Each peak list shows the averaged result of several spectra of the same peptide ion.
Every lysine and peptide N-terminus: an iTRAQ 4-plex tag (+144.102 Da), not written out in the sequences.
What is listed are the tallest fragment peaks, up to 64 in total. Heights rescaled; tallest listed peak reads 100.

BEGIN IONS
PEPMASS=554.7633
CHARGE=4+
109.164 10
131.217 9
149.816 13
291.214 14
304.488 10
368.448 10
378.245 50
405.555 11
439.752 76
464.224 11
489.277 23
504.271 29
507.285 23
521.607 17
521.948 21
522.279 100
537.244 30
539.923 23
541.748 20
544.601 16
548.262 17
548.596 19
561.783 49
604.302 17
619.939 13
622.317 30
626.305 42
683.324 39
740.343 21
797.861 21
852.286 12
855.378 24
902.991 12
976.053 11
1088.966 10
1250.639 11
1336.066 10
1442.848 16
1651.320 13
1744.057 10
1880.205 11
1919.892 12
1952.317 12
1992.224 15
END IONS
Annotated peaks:
291.214 y1+
378.245 y2+
439.752 b5++
489.277 y3-H2O+
504.271 b6++
507.285 y3+
561.783 b7++
604.302 y4-H2O+
622.317 y4+
626.305 b8++
683.324 b9++
740.343 b10++
797.861 b11++
855.378 b12++
Suggested sequence: AENFKEDENNDDESK (0.99)
Mods: only the fixed ones | Theoretical neutral mass: 2215.0242 Da | Share of listed intensity explained: 48% | Backbone bonds with an ion: 10 of 14 | From protein: Bifunctional glucose-6-phosphate 1-dehydrogenase/6-phosphogluconolactonase (GluPho, Q8IKU0) | Protein's organism: Plasmodium falciparum | Residues whose order the peaks leave open: A1-K5

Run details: This one is from Plasmodium falciparum. Tandem mass spectra were obtained by HCD.